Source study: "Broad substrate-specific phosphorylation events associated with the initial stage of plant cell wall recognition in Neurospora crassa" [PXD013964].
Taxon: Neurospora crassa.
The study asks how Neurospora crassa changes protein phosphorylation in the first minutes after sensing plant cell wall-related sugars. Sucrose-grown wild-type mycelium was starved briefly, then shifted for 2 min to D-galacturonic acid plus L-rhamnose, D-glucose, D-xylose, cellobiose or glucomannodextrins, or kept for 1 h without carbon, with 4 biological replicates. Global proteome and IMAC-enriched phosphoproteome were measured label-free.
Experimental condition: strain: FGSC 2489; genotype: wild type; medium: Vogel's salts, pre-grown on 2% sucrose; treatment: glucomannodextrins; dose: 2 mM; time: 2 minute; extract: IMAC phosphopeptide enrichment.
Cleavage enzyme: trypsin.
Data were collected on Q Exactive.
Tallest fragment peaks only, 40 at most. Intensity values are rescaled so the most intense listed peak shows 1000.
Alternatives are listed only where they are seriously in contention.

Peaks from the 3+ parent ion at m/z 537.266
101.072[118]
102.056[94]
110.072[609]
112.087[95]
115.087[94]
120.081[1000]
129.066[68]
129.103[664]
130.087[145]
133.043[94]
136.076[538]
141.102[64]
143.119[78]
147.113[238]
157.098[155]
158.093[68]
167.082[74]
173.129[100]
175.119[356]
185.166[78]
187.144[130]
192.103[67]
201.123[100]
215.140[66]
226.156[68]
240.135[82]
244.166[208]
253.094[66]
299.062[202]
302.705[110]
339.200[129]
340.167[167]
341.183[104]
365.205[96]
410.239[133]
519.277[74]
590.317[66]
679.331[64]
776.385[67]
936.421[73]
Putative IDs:
- VGAFSIVC[Carbamidomethyl]ADADEKK (90%)
PTMs: carbamidomethylation on C8 | Chemical formula: C69H112N18O24S | Theoretical neutral mass: 1608.7818 Da | Intensity explained: 39% | Source protein: Aspartate aminotransferase (NCU08411, V5IQA2) | Location: 286-300 | Order taken from the database: V1-G2, A3-V7, A9-D10, D12-K14
Fragment matches:
102.06 → immonium E
120.08 → immonium F
129.10 → a2
130.09 → y1-NH3
133.04 → immonium C(cam)
147.11 → y1
157.10 → b2
519.28 → y4
590.32 → y5
776.39 → y7
936.42 → y8